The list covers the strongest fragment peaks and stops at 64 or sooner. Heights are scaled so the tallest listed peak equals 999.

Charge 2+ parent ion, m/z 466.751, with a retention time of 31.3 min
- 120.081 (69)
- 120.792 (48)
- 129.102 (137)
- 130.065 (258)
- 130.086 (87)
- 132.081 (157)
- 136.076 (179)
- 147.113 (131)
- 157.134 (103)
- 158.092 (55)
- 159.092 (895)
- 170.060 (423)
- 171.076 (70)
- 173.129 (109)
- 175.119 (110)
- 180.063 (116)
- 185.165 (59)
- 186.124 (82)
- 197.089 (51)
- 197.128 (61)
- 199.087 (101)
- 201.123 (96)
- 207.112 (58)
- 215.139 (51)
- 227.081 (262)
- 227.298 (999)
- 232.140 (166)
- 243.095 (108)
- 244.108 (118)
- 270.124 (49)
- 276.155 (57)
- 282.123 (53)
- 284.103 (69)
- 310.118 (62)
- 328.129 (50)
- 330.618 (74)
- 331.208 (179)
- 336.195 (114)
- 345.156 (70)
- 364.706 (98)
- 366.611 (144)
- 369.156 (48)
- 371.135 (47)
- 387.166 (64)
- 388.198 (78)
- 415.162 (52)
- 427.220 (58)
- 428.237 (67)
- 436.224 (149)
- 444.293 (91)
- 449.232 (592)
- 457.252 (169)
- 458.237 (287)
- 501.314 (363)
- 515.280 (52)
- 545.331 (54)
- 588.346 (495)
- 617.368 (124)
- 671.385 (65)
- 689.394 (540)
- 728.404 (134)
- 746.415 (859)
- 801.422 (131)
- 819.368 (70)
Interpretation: WGTSGLVGR 99%
Mods: none | Chemical formula: C41H65N13O12 | Monoisotopic mass: 931.4876 Da | Share of listed intensity explained: 43% | Measured neutral mass: 931.487 Da | Order taken from the database: none
Assignments: 159.092 = W immonium, 746.415 = y8, 689.394 = y7, 588.346 = y6, 501.314 = y5, 458.237 = prec-NH3(2+), 331.208 = y3, 232.140 = y2, 728.404 = y8-H2O, 244.108 = b2, 336.195 = y7-H2O(2+), 175.119 = y1, 364.706 = y8-H2O(2+), 444.293 = y4, 345.156 = b3, 671.385 = y7-H2O, 158.092 = y1-NH3

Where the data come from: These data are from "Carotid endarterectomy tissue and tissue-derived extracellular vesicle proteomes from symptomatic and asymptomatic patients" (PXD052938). Species of origin: Homo sapiens. Protease used: trypsin. Spectra were recorded on Orbitrap Exploris 480 using HCD fragmentation.